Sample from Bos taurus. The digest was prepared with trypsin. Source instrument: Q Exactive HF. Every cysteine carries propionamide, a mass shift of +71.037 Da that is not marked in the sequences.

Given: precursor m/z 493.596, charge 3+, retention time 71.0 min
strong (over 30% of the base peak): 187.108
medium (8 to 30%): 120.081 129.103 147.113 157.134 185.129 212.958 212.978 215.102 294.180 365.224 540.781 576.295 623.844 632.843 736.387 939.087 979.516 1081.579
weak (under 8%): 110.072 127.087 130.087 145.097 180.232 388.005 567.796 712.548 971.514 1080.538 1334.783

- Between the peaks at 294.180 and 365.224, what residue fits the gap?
  The two peaks differ by 71.044; this matches alanine (A), residue mass 71.037.

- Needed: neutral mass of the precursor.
  Neutral mass = 3 × (m/z − 1.00728) = 1477.766 Da.

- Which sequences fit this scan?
  DVIATDKEEIAFK
Assignment confidence: 99%
Other candidates: none close

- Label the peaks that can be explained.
  immonium F 120.081
y1-H2O 129.103
y1-NH3 130.087
y1 147.113
int(IA-CO) 157.134
int(IA) 185.129
a2 187.108
b2 215.102
y2 294.180
y3 365.224
y9^2 540.781
y10-NH3^2 567.796
y10^2 576.295
y11-H2O^2 623.844
y11^2 632.843
y6 736.387
y8 979.516
y9 1080.538

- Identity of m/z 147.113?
  It is y1 at m/z 147.113: the last residue (K), charge 1+.

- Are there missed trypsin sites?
  1: after K7.

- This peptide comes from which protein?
  Malate dehydrogenase, cytoplasmic (MDH1, Q3T145), residues 67 to 79.

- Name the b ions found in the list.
  b2.